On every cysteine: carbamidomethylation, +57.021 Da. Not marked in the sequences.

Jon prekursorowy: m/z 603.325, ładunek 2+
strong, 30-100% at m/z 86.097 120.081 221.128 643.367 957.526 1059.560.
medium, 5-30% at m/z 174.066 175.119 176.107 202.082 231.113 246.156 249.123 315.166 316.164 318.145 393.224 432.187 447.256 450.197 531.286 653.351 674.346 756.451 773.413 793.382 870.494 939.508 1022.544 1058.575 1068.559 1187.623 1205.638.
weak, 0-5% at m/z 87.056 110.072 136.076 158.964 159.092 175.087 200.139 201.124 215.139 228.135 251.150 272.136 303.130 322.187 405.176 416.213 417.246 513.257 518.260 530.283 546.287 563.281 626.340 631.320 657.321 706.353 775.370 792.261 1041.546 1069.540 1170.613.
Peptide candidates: {"FTSNILHFAR": "99%"}
Mods: none
Molecular formula: C56H84N16O14
Theoretical neutral mass: 1204.6353 Da
Matched intensity: 69%
Cleavages seen: 9 of 9
Source protein: Putative adhesin (NCAV_1344, A0A2K5AS86)
Protein positions: 96-105
Precursor neutral mass: 1204.635 Da
Order taken from the database: none
Marked peaks: 957.526 = y8, 643.367 = y5, 120.081 = immonium F, 221.128 = a2, 86.097 = immonium L/I, 870.494 = y7, 1205.638 = precursor, 393.224 = y3, 756.451 = y6, 249.123 = b2, 175.119 = y1, 1058.575 = y9, 231.113 = b2-H2O, 202.082 = internal-SN, 318.145 = b3-H2O, 939.508 = y8-H2O, 246.156 = y2, 450.197 = b4, 315.166 = internal-SNI, 432.187 = b4-H2O, 1041.546 = y9-NH3, 303.130 = internal-TSN, 563.281 = b5, 416.213 = internal-TSNI, 513.257 = y4-NH3, 322.187 = y5 2+, 200.139 = internal-NI-CO, 530.283 = y4, 110.072 = immonium H, 626.340 = y5-NH3, 87.056 = immonium N, 251.150 = internal-LH, 228.135 = internal-NI

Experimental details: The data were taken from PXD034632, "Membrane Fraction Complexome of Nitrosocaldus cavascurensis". The material is from Candidatus Nitrosocaldus cavascurensis. The study investigates the subunit composition of the archaeal ammonia monooxygenase (AMO) complex using blue-native PAGE complexome profiling of membrane protein complexes. This dataset covers the thermophilic ammonia-oxidizing archaeon Nitrosocaldus cavascurensis, grown as a bioreactor batch culture; selected gel bands from one membrane preparation were analysed by mass spectrometry. Experimental condition: material: cell membrane fraction; medium: freshwater medium with 1 mM ammonium chloride and 1 mM pyruvate; setting: bioreactor batch culture at 68 °C, pH 7.0; extract: n-dodecyl-beta-D-maltoside solubilized membrane proteins, blue-native PAGE gel bands. Proteins were proteolysed with trypsin. Mass spectrometer used: Q Exactive HF. Fragment peaks have been charge-reduced to 1+ wherever their charge could be determined.